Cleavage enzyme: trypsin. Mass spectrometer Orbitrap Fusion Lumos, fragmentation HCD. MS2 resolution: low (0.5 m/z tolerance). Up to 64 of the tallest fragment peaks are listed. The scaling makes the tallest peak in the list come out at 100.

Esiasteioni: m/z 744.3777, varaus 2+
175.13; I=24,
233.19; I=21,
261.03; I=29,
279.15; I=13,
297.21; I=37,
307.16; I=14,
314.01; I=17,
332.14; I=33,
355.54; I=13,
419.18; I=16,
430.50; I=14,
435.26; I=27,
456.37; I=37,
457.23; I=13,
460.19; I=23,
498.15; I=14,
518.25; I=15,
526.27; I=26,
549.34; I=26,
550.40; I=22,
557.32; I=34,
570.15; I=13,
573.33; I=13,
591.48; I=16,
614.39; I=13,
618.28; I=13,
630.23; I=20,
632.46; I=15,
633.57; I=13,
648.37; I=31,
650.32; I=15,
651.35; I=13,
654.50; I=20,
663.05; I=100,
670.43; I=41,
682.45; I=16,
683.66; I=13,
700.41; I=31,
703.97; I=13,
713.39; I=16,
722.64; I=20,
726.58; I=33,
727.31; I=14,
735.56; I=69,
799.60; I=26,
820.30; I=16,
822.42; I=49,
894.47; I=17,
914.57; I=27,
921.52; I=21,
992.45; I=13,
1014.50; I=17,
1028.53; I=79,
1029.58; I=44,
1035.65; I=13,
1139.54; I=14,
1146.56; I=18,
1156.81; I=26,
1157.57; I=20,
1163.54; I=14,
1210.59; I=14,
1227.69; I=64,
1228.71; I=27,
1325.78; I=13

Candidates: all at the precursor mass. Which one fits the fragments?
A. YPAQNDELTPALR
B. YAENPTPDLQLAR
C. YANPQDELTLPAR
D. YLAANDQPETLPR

The answer is YPAQNDELTPALR, option A.

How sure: firm
Peak assignments: 175.13 -> y1, 233.19 -> a2, 261.03 -> b2, 332.14 -> b3, 456.37 -> y4, 457.23 -> y4 M+1, 460.19 -> b4, 557.32 -> y5, 614.39 -> y11 2+, 663.05 -> y12 2+, 670.43 -> y6, 735.56 -> parent-H2O 2+, 799.60 -> y7, 914.57 -> y8, 1014.50 -> b9-H2O, 1028.53 -> y9, 1029.58 -> y9 M+1, 1139.54 -> y10-NH3, 1210.59 -> y11-NH3, 1227.69 -> y11, 1228.71 -> y11 M+1